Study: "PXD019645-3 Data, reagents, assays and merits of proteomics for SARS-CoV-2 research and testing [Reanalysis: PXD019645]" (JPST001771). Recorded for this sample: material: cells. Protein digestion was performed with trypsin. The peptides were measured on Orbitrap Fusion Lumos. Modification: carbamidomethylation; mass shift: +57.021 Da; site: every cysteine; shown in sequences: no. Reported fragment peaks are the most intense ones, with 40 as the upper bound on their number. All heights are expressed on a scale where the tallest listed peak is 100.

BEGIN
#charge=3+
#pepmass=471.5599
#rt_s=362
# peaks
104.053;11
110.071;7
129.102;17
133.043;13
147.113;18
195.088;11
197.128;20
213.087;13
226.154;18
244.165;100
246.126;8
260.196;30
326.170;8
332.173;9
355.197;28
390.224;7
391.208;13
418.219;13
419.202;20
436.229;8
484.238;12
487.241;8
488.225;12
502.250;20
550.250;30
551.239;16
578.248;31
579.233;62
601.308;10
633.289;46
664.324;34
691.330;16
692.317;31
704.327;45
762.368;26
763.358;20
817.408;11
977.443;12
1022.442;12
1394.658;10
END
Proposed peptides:
#1 QLGHCLAMEEPK [almost certain]
Share of listed intensity explained: 71%; Order not shown by the fragments: Q1-H4
Matched peaks: y1 +K = 147.113, y2 +P = 244.165, y4 +EE = 502.250, y5 +M = 633.289, y6 +A = 704.327, y7 +L = 817.408, y8 +C = 977.443, b4 = 436.229, y1-H2O = 129.102, y2-H2O = 226.154, y3-H2O = 355.197, y4-H2O = 484.238, b4-H2O = 418.219, b4-NH3 = 419.202, b5-H2O = 578.248, b5-NH3 = 579.233, b6-H2O = 691.330, b6-NH3 = 692.317, b7-H2O = 762.368, b7-NH3 = 763.358, int(GH) = 195.088, imm M = 104.053, imm H = 110.071, imm C(cam) = 133.043